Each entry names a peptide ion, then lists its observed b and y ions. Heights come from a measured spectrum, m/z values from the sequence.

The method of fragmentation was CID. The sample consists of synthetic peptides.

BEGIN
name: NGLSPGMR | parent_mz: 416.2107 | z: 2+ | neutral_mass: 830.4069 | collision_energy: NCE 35
ProductMz	intensity	annotation
172.072	6.00	b2
230.620	1.00	y4^2
274.136	3.00	y5^2
285.156	54.98	b3
359.189	1.00	y7^2
363.181	1.00	y3
372.188	21.00	b4
460.234	50.98	y4
547.266	100.00	y5
660.350	9.00	y6
717.371	2.00	y7
END

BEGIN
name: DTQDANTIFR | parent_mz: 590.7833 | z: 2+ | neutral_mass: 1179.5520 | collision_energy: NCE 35
ProductMz	intensity	annotation
175.119	5.19	y1
217.082	6.49	b2
322.187	70.12	y2
345.140	5.19	b3
435.271	25.98	y3
460.167	18.18	b4
482.746	100.00	y8^2
531.205	28.56	b5
533.270	7.79	y9^2
536.319	33.76	y4
645.247	12.99	b6
650.362	58.45	y5
721.399	42.85	y6
746.295	11.69	b7
836.426	77.93	y7
859.379	18.18	b8
964.485	19.48	y8
1006.448	9.09	b9
END

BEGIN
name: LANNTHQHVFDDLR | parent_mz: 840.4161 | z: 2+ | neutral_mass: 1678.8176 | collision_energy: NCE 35
ProductMz	intensity	annotation
288.203	50.98	y2
403.230	22.00	y3
458.723	2.00	b8^2
514.262	2.00	b5
518.257	6.00	y4
581.791	2.00	b10^2
583.789	4.00	y9^2
634.313	6.00	y10^2
651.321	12.00	b6
665.325	34.01	y5
691.334	8.00	y11^2
696.818	4.00	b12^2
748.355	18.99	y12^2
753.360	3.00	b13^2
764.394	23.00	y6
779.379	24.00	b7
783.874	7.00	y13^2
901.453	50.98	y7
916.438	18.01	b8
1015.507	31.01	b9
1029.511	27.00	y8
1162.575	12.00	b10
1166.570	28.00	y9
1267.618	9.00	y10
1277.602	36.01	b11
1381.661	3.00	y11
1392.629	100.00	b12
1505.713	8.00	b13
END

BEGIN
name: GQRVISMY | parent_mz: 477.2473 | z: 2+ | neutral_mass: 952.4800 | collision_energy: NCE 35
ProductMz	intensity	annotation
182.081	45.00	y1
186.087	2.00	b2
313.122	23.00	y2
321.190	3.00	b6^2
342.188	7.00	b3
386.710	25.00	b7^2
400.154	36.01	y3
441.257	11.00	b4
513.238	6.00	y4
554.341	89.99	b5
612.306	4.00	y5
641.373	32.01	b6
768.407	5.00	y6
772.413	100.00	b7
END

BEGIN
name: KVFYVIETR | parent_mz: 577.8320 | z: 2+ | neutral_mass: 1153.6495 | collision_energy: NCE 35
ProductMz	intensity	annotation
175.119	1.00	y1
228.171	8.00	b2
259.650	2.00	y4^2
276.167	38.99	y2
375.239	6.00	b3
405.209	9.00	y3
518.293	31.01	y4
538.302	8.00	b4
617.362	34.01	y5
637.371	13.00	b5
750.455	6.00	b6
780.425	43.99	y6
879.497	31.01	b7
927.493	100.00	y7
980.545	2.00	b8
1026.562	62.01	y8
END

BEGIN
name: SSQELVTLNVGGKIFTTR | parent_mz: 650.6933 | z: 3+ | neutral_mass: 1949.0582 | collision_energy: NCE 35
ProductMz	intensity	annotation
276.167	1.00	y2
303.130	1.00	b3
377.214	3.00	y3
383.235	1.00	y6^2
411.745	5.00	y7^2
432.173	9.00	b4
440.256	7.00	y8^2
489.790	4.00	y9^2
524.283	15.00	y4
545.257	18.01	b5
546.812	17.00	y10^2
603.354	25.00	y11^2
637.367	13.00	y5
644.325	10.00	b6
653.878	5.00	y12^2
657.357	3.00	b13^2
703.412	100.00	y13^2
713.899	9.00	b14^2
745.373	6.00	b7
759.954	58.98	y14^2
765.462	5.00	y6
787.433	8.00	b15^2
822.483	4.00	y7
824.475	58.98	y15^2
837.957	5.00	b16^2
858.457	4.00	b8
879.505	10.00	y8
888.504	24.00	y16^2
932.020	2.00	y17^2
978.573	2.00	y9
1071.568	1.00	b10
1092.616	1.00	y10
1128.589	1.00	b11
1313.706	1.00	b13
END

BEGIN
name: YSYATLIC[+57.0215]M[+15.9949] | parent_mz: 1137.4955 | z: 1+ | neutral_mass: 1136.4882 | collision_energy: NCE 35
ProductMz	intensity	annotation
326.084	12.24	y2
439.168	34.69	y3
485.203	4.08	b4
552.252	24.49	y4
586.251	4.08	b5
653.300	38.77	y5
699.335	61.23	b6
724.337	22.45	y6
812.419	100.00	b7
887.400	22.45	y7
972.450	77.54	b8
END

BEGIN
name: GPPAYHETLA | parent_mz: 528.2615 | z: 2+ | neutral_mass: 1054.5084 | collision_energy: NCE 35
ProductMz	intensity	annotation
155.081	2.00	b2
203.139	3.00	y2
252.134	2.00	b3
323.171	2.00	b4
376.672	2.00	b7^2
427.196	4.00	b8^2
433.229	5.00	y4
451.224	12.00	y8^2
483.738	100.00	b9^2
486.235	8.00	b5
499.751	8.00	y9^2
570.288	7.00	y5
623.294	6.00	b6
733.352	11.00	y6
752.336	3.00	b7
804.389	4.00	y7
853.384	14.00	b8
901.441	35.01	y8
966.468	3.00	b9
END

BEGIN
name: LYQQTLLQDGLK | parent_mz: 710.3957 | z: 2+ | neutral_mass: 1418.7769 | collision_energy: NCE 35
ProductMz	intensity	annotation
260.197	1.02	y2
277.155	9.19	b2
317.218	14.28	y3
405.213	16.32	b3
432.245	27.54	y4
444.263	1.02	y8^2
533.272	12.24	b4
560.304	60.21	y5
572.322	71.44	y10^2
634.320	20.41	b5
653.854	18.37	y11^2
673.388	100.00	y6
747.404	29.59	b6
786.472	56.10	y7
860.488	25.51	b7
887.520	70.41	y8
988.546	16.32	b8
1015.578	58.15	y9
1103.573	11.22	b9
1143.637	29.59	y10
1160.595	4.08	b10
1273.679	15.31	b11
END

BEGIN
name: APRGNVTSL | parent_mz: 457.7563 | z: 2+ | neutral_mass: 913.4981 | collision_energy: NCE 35
ProductMz	intensity	annotation
132.102	2.00	y1
219.134	62.01	y2
320.182	17.00	y3
325.198	6.00	b3
348.693	16.00	b7^2
382.220	2.00	b4
392.209	47.00	b8^2
419.250	3.00	y4
422.238	5.00	y8^2
496.263	4.00	b5
590.314	2.00	y6
595.331	38.99	b6
696.379	100.00	b7
783.411	13.00	b8
END